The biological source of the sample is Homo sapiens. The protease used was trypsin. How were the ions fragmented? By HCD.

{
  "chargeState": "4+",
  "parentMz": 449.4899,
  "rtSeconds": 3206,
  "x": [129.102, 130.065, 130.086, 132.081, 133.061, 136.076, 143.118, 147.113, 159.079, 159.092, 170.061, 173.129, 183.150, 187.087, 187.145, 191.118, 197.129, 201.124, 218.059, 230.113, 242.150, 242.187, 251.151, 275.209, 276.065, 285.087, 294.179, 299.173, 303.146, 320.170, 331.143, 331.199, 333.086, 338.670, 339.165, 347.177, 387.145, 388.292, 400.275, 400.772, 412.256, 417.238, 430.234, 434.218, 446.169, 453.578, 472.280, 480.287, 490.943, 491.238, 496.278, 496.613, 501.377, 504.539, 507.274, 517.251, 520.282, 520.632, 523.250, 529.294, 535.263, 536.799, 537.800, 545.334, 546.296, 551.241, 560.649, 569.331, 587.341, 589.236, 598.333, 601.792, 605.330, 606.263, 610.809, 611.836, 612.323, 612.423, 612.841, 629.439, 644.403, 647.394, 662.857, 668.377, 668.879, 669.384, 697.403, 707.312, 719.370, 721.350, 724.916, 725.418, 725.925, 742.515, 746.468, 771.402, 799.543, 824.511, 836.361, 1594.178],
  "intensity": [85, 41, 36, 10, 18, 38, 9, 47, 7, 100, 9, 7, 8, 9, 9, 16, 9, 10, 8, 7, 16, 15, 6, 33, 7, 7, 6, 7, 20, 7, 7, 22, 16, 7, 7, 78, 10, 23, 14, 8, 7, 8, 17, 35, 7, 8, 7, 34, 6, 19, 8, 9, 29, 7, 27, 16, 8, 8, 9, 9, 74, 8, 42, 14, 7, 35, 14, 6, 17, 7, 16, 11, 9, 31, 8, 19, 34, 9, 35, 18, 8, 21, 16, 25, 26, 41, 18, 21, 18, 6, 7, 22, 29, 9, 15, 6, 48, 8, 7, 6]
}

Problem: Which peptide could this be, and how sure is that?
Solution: YRNTWDC(+57.02)GLQILKK (99%)

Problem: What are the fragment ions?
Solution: imm W at 159.092, y1-H2O at 129.102, b4 at 535.263, y7 at 799.543, y1 at 147.113, y9++ at 537.800, imm Y at 136.076, y1-NH3 at 130.086, b3 at 434.218, y8++ at 480.287, y2 at 275.209, y4 at 501.377, y3 at 388.292, b2-NH3 at 303.146, y5 at 629.439, int. DC(+57.02)G at 333.086, b4-H2O at 517.251, y7++ at 400.275, y6 at 742.515, y9-NH3++ at 529.294, int. C(+57.02)GL at 331.143, int. GLQ at 299.173, b6 at 836.361, int. DC(+57.02)GL at 446.169, int. GLQI at 412.256, b2 at 320.170, b5 at 721.350

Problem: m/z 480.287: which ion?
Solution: That peak, m/z 480.287, is y8++: the last 8 residues (CGLQILKK), charge 2+.

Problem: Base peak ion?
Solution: The peak at m/z 159.092 is the ion imm W, which here means the immonium ion of tryptophan.